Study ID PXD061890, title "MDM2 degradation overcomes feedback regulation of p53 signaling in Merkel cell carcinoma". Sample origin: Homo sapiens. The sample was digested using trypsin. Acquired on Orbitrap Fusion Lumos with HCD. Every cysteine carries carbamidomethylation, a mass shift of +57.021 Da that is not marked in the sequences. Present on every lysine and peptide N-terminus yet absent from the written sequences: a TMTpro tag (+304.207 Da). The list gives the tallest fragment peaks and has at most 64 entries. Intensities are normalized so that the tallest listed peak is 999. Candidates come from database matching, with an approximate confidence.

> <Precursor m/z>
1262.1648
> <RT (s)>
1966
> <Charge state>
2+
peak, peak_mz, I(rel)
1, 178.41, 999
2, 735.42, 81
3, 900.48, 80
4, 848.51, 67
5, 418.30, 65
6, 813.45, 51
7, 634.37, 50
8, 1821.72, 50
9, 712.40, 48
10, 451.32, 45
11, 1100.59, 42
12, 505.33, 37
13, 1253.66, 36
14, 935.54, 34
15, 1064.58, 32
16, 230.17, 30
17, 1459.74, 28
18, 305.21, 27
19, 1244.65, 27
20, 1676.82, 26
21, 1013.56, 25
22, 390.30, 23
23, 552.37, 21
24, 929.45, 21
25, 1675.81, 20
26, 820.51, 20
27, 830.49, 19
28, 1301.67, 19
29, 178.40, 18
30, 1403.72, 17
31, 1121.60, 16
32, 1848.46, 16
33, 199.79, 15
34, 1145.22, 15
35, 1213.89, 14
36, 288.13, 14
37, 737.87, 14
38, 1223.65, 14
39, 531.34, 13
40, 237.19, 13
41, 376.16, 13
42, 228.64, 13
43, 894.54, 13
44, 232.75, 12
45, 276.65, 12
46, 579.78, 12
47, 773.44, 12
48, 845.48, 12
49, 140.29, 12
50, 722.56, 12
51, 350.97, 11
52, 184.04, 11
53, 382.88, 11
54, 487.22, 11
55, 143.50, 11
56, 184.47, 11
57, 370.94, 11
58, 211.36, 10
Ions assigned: 451.32 is y1 +K, 552.37 is y2 +T, 712.40 is y3 +C, 813.45 is y4 +T, 900.48 is y5 +S, 1013.56 is y6 +L, 1100.59 is y7 +S, 1301.67 is y9 +SN, 1459.74 is y11 +GT, 1675.81 is y13 +SE, 418.30 is b1 +L, 505.33 is b2 +S, 634.37 is b3 +E, 735.42 is b4 +T, 848.51 is b5 +I, 935.54 is b6 +S, 1064.58 is b7 +E, 1121.60 is b8 +G, 830.49 is b5-H2O, 390.30 is a1, 820.51 is a5, 1253.66 is p-NH3++, 305.21 is whole tag, 1676.82 is y13 iso1
Putative peptide: LSETISEGTSNSLSTCTK
Conf.: 99%
Not ruled out: nothing close
PTMs: only the fixed ones
Error: +4.7 ppm
Cleavages seen: 16 of 17
Observed mass: 2522.315 Da